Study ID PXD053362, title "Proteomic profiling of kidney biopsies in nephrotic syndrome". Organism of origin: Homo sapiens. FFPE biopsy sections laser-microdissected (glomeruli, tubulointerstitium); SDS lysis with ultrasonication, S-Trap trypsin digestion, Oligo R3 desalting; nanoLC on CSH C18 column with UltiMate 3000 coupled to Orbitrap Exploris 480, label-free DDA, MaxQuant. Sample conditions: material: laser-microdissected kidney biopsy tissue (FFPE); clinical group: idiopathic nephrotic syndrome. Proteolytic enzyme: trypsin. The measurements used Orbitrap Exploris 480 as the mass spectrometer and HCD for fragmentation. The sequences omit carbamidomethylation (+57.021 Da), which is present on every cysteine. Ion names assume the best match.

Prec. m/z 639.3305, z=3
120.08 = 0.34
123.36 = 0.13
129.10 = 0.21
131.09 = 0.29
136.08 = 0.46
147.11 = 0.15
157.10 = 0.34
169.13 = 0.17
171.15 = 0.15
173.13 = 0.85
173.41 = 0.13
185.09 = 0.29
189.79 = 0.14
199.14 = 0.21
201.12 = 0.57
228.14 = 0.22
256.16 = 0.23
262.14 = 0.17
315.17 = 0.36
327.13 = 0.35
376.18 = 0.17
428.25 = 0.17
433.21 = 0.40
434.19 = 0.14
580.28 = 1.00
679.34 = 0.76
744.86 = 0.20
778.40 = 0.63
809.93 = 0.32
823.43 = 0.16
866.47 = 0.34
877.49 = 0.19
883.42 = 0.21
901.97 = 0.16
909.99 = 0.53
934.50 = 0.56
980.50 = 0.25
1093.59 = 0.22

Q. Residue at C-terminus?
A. Lysine, written K.

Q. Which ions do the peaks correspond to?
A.
m/z 580.28: y5
m/z 173.13: a2
m/z 679.34: y6
m/z 778.40: y7
m/z 201.12: b2
m/z 934.50: y9
m/z 433.21: y4
m/z 315.17: b3
m/z 327.13: PDN internal
m/z 120.08: Imm-F
m/z 157.10: VG internal
m/z 256.16: VGV internal
m/z 228.14: LN internal
m/z 199.14: VV internal
m/z 129.10: y1-H2O
m/z 883.42: b8
m/z 744.86: y14^2
m/z 877.49: y8
m/z 262.14: y2
m/z 376.18: y3
m/z 428.25: b4
m/z 147.11: y1
m/z 171.15: VV-CO internal

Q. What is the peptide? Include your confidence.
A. SLNLEPDNVGVVVFGNDK 99%

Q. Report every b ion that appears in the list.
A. b2, b3, b4 and b8.

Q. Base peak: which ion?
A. You are looking at y5 at m/z 580.28, which corresponds to the last 5 residues (FGNDK), charge 1+.

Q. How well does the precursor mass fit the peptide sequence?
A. Theoretical m/z = 639.3302, thus error = +0.5 ppm.